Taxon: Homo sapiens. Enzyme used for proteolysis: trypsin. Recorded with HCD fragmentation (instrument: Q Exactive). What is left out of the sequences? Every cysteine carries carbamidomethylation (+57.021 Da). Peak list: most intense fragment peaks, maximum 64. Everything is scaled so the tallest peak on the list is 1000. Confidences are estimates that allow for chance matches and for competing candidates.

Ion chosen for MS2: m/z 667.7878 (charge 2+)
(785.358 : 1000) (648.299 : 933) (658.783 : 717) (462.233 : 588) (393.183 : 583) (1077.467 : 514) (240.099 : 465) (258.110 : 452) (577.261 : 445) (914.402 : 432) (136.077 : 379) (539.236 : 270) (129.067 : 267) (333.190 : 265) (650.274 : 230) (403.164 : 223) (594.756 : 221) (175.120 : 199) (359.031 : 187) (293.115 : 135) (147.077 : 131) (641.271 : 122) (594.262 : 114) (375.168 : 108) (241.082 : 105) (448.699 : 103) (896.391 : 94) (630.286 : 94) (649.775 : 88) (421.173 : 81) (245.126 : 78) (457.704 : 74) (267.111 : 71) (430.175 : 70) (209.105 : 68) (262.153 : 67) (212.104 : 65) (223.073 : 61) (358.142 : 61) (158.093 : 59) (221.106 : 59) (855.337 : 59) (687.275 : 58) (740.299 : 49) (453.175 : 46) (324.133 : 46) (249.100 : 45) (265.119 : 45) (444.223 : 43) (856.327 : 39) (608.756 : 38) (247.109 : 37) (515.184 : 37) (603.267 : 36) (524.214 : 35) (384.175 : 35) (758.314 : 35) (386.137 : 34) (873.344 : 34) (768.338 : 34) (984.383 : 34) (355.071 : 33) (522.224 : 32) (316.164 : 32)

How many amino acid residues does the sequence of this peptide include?
Length: 11 residues.

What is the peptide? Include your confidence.
EQYEHADEASR - confident

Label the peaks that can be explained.
136.077 = imm Y, 158.093 = y1-17, 175.120 = y1, 209.105 = int(HA), 240.099 = b2-18, 241.082 = b2-17, 245.126 = y2-17, 249.100 = int(EH-18), 258.110 = b2, 262.153 = y2, 265.119 = int(YE-28), 267.111 = int(EH), 293.115 = int(YE), 316.164 = y3-17, 324.133 = int(HAD), 333.190 = y3, 384.175 = y7-18(2+), 393.183 = y7(2+), 403.164 = b3-18, 421.173 = b3, 430.175 = int(YEH), 444.223 = y4-18, 448.699 = y8-18(2+), 453.175 = int(EHAD), 457.704 = y8(2+), 462.233 = y4, 539.236 = y9(2+), 577.261 = y5, 594.262 = y10-18(2+), 594.756 = y10-17(2+), 603.267 = y10(2+), 630.286 = y6-18, 648.299 = y6, 658.783 = parent-18(2+), 687.275 = b5, 740.299 = b6-18, 758.314 = b6, 768.338 = y7-17, 785.358 = y7, 855.337 = b7-18, 873.344 = b7, 896.391 = y8-18, 914.402 = y8, 984.383 = b8-18, 1077.467 = y9